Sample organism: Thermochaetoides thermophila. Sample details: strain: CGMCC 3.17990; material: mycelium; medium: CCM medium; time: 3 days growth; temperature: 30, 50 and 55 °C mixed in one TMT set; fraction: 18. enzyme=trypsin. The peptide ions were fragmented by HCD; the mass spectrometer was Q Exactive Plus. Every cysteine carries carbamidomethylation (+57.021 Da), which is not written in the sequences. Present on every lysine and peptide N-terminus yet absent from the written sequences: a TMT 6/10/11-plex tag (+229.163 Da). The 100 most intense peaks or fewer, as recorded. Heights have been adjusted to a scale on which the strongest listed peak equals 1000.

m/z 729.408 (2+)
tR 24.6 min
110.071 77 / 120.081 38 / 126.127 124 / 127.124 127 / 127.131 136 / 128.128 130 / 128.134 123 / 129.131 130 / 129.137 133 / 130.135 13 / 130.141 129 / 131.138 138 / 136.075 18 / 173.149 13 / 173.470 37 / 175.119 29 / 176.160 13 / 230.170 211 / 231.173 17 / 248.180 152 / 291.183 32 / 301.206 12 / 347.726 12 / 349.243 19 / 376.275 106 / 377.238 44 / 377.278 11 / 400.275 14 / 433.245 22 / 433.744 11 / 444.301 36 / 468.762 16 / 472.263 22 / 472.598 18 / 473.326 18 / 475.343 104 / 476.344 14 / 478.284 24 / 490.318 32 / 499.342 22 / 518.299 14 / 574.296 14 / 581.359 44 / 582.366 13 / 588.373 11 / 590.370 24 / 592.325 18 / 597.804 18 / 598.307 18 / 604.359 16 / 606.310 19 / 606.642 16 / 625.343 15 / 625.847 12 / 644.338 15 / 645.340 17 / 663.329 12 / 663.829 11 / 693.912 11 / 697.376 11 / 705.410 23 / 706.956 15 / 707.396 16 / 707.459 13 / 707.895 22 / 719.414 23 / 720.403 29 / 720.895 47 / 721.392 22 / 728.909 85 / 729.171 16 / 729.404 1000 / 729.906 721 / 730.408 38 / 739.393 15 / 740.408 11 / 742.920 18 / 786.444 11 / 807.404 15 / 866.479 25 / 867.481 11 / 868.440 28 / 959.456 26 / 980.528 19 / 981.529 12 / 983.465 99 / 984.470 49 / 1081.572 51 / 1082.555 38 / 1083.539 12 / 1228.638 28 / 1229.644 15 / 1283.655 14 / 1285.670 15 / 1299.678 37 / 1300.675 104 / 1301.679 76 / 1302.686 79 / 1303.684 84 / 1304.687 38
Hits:
#1 FTNFEDVK	high, 99%
Modified residues: only the fixed ones | Elemental formula: C62[13C]8H106N12[15N]2O19 | Calculated monoisotopic mass: 1456.7968 Da | Bond coverage: 7 of 7 | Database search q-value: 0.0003 | Protein's organism: Chaetomium thermophilum
Peak labels: y1 at 376.275 | y2 at 475.343 | y3 at 590.370 | y4 at 719.414 | y5 at 866.479 | y6 at 980.528 | y7 at 1081.572 | b1 at 377.238 | b2 at 478.284 | b3 at 592.325 | b4 at 739.393 | b5 at 868.440 | b6 at 983.465 | a1 at 349.243 | precursor-H2O 2+ at 720.403 | precursor-NH3 2+ at 720.895 | precursor 2+ at 729.404 | imm F at 120.081 | whole tag at 230.170 | reporter ion at 126.127 | reporter ion at 127.124 | reporter ion at 127.131 | reporter ion at 128.128 | reporter ion at 128.134 | reporter ion at 129.131 | reporter ion at 129.137 | reporter ion at 130.135 | reporter ion at 130.141 | reporter ion at 131.138 | whole tag iso1 at 231.173 | y1 iso1 at 377.278 | y2 iso1 at 476.344 | precursor-NH3 2+ iso1 at 721.392 | precursor 2+ iso1 at 729.906 | precursor 2+ iso2 at 730.408 | y5 iso1 at 867.481 | y6 iso1 at 981.529 | b6 iso1 at 984.470